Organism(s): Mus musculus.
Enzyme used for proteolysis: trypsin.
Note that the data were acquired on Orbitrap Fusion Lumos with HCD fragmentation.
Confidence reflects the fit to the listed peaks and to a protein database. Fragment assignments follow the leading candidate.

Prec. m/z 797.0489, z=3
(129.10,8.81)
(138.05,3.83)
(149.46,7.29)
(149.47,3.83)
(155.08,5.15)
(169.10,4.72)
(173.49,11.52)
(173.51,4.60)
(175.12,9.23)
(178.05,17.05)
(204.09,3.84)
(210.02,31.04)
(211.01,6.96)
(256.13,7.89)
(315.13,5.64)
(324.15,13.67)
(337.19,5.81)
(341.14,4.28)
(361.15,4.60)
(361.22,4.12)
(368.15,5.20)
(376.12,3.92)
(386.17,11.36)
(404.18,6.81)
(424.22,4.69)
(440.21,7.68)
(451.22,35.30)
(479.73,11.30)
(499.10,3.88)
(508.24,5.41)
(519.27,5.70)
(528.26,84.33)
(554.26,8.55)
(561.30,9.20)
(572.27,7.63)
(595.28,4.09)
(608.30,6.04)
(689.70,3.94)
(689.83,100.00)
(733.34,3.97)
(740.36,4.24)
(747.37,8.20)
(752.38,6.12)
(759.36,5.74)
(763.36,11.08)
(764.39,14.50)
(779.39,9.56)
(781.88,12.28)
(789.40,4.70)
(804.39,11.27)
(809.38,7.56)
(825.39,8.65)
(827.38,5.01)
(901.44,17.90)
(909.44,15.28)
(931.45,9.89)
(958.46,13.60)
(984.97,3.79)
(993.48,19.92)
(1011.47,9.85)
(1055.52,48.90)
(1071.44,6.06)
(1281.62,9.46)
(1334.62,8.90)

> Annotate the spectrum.
y1 +R (175.12), y3 +SV (361.22), y5 +AE (561.30), y7 +GE (747.37), y8 +G (804.39), y9 +P (901.44), y9++ (451.22), y10 +G (958.46), y10++ (479.73), y11 +P (1055.52), y11++ (528.26), y13 +PE (1281.62), y14++ +P (689.83), y15++ +S (733.34), y16++ +P (781.88), y17++ +S (825.39), y19++ +PA (909.44), y21++ +PA (993.48), b5 (404.18), b7 +PA (572.27), b9 +PA (740.36), b10 +S (827.38), b12 +PS (1011.47), b15 +PPE (1334.62), y21-NH3++ (984.97), b4-H2O (315.13), b5-H2O (386.17), b7-H2O (554.26), b10-H2O (809.38), int. PG (155.08), int. AP (169.10), int. PAS (256.13), int. PPE (324.15), int. APAP (337.19), int. PGGE (341.14), int. PAPAS (424.22), int. PASPS (440.21), int. PSPPE (508.24)

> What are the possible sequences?
- SSGTAPAPASPSPPEPGPGGEAESVR	confident

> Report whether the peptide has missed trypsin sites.
It has none.